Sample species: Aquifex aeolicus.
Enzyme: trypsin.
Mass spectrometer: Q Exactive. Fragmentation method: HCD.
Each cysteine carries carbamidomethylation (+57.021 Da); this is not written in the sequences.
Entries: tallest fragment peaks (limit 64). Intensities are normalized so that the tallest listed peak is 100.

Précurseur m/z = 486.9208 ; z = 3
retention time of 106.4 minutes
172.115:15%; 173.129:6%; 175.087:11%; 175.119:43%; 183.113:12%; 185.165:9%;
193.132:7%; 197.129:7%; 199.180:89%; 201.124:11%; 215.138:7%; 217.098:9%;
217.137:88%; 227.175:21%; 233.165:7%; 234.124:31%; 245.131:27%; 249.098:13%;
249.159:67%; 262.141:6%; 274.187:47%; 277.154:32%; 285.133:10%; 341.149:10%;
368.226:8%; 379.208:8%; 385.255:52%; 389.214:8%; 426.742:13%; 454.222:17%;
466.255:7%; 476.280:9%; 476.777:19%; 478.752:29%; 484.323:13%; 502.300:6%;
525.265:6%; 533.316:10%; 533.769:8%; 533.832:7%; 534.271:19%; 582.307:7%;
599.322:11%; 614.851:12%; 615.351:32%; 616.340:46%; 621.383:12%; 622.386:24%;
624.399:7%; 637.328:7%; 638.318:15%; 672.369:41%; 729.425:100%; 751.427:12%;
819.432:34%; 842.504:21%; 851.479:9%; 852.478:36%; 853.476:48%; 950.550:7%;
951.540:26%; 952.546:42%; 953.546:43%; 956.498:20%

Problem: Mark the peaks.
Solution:
- 175.119: y1
- 385.255: y3
- 193.132: y3^2+
- 615.351: y5
- 672.369: y6
- 819.432: y7
- 956.498: y8
- 478.752: y8^2+
- 599.322: y10^2+
- 368.226: y3-NH3
- 533.769: y9-H2O^2+
- 534.271: y9-NH3^2+
- 234.124: a2
- 379.208: int. LQH

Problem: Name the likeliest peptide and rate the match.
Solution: {"NFLQHFGETPLR": 0.99}
Further peaks fit a co-eluting peptide: MLLNLDVR/2 at m/z 487.28, with b2 245.131, y2 274.187, y3 389.214, y4 502.300, y5 616.340, y6 729.425, y7 842.504